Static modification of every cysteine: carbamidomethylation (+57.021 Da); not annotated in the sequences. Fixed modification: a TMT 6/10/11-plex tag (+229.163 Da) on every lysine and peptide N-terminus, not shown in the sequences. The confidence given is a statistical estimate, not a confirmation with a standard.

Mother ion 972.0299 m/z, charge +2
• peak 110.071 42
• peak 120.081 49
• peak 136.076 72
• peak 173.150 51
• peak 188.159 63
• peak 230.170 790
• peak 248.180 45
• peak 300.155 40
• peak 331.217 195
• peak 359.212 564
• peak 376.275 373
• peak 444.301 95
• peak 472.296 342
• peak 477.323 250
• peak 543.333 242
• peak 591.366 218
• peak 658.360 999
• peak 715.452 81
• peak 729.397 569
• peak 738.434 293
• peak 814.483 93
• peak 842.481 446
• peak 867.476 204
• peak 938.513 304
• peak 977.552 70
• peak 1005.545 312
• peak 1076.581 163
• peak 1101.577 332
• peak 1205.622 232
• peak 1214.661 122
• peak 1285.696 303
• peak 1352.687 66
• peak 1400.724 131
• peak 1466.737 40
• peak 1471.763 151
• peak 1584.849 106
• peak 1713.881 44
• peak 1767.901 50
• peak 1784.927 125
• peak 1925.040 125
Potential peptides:
  ELADALYAEFNTK (near certain, 99%)
Chemical formula: C83[13C]8H141N17[15N]2O27
Theoretical neutral mass: 1942.0453 Da
Error: -0.0 ppm
Bonds covered: 12 of 12
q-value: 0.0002
Protein match: Proline--tRNA ligase (proS, Q99UK9)
Neutral mass: 1942.045 Da
Order taken from the database: none
Fragment matches: 376.275 y1, 477.323 y2, 591.366 y3, 738.434 y4, 867.476 y5, 938.513 y6, 1101.577 y7, 1214.661 y8, 1285.696 y9, 1400.724 y10, 1471.763 y11, 1584.849 y12, 359.212 b1, 472.296 b2, 543.333 b3, 658.360 b4, 729.397 b5, 842.481 b6, 1005.545 b7, 1076.581 b8, 1205.622 b9, 1352.687 b10, 1466.737 b11, 331.217 a1, 444.301 a2, 814.483 a6, 977.552 a7, 300.155 LAD internal, 120.081 immonium F, 136.076 immonium Y, 230.170 intact tag

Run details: Taxon: Staphylococcus aureus. The sample: tmt mix: ticagrelor doses and temperatures (2D thermal proteome profiling). Digestion: trypsin. Measurements were performed with Q Exactive as the instrument.